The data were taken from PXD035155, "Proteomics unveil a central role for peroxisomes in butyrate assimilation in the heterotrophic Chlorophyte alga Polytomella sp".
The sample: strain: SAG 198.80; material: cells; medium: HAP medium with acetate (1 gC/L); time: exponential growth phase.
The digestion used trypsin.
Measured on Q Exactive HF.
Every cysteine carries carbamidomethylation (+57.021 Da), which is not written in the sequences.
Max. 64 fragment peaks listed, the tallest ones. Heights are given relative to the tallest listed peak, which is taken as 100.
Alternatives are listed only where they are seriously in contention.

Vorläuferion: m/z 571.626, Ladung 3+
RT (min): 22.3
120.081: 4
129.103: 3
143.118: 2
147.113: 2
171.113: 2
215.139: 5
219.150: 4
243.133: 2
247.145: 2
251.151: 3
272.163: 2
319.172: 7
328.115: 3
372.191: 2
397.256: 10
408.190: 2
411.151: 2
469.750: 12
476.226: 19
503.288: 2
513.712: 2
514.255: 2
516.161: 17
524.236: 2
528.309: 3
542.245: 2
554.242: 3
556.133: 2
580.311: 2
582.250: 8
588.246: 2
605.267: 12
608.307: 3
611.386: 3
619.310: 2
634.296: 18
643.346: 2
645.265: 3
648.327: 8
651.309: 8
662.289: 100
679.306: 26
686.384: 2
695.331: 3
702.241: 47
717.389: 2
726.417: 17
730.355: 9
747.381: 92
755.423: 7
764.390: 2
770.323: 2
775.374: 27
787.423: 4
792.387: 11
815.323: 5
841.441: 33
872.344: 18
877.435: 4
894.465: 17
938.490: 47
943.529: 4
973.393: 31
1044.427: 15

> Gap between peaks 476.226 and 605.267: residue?
The residue mass of glutamate (E) is 129.043, which matches the gap of 129.041.

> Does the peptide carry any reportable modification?
No, none to report.

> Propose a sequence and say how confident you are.
RFGDEGLPDDTIHIK
Estimated confidence: high, 99%

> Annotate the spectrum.
147.113 -> y1; 397.256 -> y3; 611.386 -> y5; 726.417 -> y6; 841.441 -> y7; 938.490 -> y8; 469.750 -> y8++; 476.226 -> b4; 605.267 -> b5; 662.289 -> b6; 775.374 -> b7; 129.103 -> y1-H2O; 588.246 -> b5-NH3; 645.265 -> b6-NH3; 634.296 -> a6; 747.381 -> a7; 143.118 -> int(GL-CO); 171.113 -> int(GL); 215.139 -> int(TI); 251.151 -> int(IH); 328.115 -> int(PDD); 542.245 -> int(PDDTI); 679.306 -> int(PDDTIH); 120.081 -> imm. F

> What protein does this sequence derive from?
Glutamine amidotransferase type-2 domain-containing protein (PPAR00522_LOCUS19650, A0A7S0VRE8, Polytomella parva), residues 1400 to 1414; number of other genes with the same peptide: 2.

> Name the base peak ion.
m/z 662.289: b6, the first 6 residues (RFGDEG), charge 1+.

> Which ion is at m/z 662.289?
m/z: 662.289 | Ion: b6 | Description: the first 6 residues (RFGDEG), charge 1+